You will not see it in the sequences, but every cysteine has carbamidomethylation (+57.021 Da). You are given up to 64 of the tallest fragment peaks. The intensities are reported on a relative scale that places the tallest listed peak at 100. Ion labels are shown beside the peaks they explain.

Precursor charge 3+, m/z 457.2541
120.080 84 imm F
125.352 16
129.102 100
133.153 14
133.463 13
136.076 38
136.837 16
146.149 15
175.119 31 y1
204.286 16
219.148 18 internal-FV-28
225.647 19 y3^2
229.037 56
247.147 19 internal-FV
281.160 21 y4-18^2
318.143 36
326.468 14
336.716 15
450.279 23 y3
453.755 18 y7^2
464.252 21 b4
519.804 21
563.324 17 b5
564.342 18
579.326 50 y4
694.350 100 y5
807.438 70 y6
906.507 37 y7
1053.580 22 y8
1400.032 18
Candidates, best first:
#1 KSTFVLDEFKR | firm, 99%
Modified residues: none; Calculated mass: 1368.7402 Da; Backbone bonds with an ion: 7 of 10; Protein match: Elongation factor 1-gamma (EEF1G, P26641); Position in protein: 285-295

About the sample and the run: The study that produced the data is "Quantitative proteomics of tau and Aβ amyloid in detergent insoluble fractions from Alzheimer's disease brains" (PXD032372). The specimen is from Homo sapiens. Sample details: material: frontal cortex; clinical group: Alzheimer's disease. enzyme=Lys-N. Which instrument and fragmentation? Orbitrap Eclipse and HCD.